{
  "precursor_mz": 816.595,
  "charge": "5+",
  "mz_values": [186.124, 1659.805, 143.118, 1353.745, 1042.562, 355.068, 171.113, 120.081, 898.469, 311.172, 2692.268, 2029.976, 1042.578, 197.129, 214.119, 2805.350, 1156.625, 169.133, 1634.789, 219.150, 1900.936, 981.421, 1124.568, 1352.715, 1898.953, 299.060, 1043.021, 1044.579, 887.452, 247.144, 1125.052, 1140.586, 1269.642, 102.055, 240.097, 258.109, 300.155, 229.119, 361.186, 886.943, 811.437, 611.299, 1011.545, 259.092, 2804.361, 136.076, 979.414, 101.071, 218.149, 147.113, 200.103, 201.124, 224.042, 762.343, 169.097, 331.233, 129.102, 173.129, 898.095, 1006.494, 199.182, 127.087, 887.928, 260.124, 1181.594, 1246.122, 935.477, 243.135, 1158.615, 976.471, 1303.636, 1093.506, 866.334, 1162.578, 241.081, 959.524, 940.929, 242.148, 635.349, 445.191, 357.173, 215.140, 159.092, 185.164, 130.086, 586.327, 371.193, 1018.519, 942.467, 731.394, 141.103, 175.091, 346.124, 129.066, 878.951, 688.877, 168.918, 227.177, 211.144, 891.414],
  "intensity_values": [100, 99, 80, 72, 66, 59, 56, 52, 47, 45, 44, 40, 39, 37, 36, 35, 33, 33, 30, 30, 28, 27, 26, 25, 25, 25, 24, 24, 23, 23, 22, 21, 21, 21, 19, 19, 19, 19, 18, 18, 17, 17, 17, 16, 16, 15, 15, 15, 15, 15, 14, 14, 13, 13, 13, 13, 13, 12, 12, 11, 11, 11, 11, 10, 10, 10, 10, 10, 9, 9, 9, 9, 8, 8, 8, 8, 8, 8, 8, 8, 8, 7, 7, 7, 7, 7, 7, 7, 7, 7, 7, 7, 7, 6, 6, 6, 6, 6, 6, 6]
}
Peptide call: GLEESIESINQHTDGQAAAVEQISATMQEISGSAQHLAK (0.90)
Elemental formula: C169H276N50O65S | Calculated mass: 4077.9549 Da | Intensity explained: 22% | Backbone bonds with an ion: 11 of 38 | Precursor neutral mass: 4077.939 Da
Ions assigned: 101.07: immonium Q, 102.06: immonium E, 129.10: y(1)-H2O, 130.09: y(1)-NH3, 143.12: a(2), 147.11: y(1), 171.11: b(2), 201.12: y(2)-NH3, 218.15: y(2), 300.16: b(3), 331.23: y(3), 611.30: b(6)-H2O, 811.44: y(8), 898.47: y(9), 940.93: b(18)++, 976.47: b(19)++, 1006.49: y(19)-NH3++, 1011.55: y(10), 1140.59: y(11), 1162.58: y(23)-NH3++, 1303.64: y(37)+++, 1634.79: b(31)++

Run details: The sample was taken from Bacillus subtilis subsp. subtilis str. 168. Sample details: strain: 168. Proteolysis: trypsin. MS used: Q Exactive.